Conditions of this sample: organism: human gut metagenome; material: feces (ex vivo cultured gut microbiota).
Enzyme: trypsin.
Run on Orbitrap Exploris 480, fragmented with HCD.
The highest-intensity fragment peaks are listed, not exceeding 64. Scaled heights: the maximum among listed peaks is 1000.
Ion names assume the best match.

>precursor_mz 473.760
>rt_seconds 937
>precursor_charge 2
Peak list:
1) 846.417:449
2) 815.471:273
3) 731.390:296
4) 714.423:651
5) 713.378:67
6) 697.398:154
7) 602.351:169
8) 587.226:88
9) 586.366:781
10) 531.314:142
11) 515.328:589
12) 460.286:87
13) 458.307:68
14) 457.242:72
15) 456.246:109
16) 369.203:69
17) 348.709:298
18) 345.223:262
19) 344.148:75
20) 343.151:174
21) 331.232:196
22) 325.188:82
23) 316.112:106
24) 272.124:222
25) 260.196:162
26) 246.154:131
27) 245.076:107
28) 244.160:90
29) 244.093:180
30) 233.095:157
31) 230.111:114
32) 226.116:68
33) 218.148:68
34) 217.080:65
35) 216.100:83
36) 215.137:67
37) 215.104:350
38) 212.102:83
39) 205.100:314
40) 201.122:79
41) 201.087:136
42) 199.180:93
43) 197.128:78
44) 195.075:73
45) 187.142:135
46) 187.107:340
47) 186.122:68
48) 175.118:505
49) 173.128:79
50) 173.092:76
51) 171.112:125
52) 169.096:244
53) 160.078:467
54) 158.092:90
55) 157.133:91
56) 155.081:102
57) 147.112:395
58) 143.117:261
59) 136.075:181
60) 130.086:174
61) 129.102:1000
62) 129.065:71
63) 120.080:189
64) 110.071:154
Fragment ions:
175.118 → y1 +R
246.154 → y2 +A
345.223 → y3 +V
458.307 → y4 +I
515.328 → y5 +G
586.366 → y6 +A
714.423 → y7 +Q
815.471 → y8 +T
233.095 → b2 +MT
158.092 → y1-NH3
697.398 → y7-NH3
205.100 → a2
Candidate: MTQAGIVAR
ID confidence: firm, 99%
Lower-ranked matches: none
Molecular formula: C39H71N13O12S
Bond coverage: 8 of 8
Termini: one end was not made by the enzyme